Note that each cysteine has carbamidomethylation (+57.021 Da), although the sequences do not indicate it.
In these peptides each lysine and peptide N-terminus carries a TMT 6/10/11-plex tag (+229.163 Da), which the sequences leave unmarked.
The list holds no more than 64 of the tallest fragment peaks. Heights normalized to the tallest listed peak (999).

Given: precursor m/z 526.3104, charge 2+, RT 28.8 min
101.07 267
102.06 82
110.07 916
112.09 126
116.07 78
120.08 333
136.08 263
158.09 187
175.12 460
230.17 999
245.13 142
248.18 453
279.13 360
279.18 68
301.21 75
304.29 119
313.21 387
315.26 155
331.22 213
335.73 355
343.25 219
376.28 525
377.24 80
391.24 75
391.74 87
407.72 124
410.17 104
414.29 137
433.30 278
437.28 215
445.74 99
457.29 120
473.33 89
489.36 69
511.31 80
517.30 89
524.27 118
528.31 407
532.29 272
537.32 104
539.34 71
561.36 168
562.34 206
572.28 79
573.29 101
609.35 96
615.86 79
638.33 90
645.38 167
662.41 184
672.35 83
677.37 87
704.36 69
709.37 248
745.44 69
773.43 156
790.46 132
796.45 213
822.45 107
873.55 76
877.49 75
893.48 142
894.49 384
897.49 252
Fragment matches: y1 +R (175.12), y5 (638.33), y6 +A (709.37), b1 +L (343.25), b2 +A (414.29), b3 +F (561.36), b4 +T (662.41), b5 +Q (790.46), b6 +S (877.49), y1-NH3 (158.09), y2-NH3 (245.13), b5-NH3 (773.43), a1 (315.26), prec-H2O++ (517.30), imm Q (101.07), imm R-NH3 (112.09), imm F (120.08), whole tag (230.17)
Sequence: LAFTQSR, secure, 99%
Monoisotopic mass: 1050.6025 Da
Explained intensity: 33%
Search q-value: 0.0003
Protein match: Laminin subunit alpha-4 (Lama4, F1LTF8)
Location: 1035-1041
Protein's organism: Rattus norvegicus
Order taken from the database: none

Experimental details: Species: Rattus norvegicus. Enzyme used for proteolysis: trypsin. Recorded with HCD fragmentation (instrument: Q Exactive HF).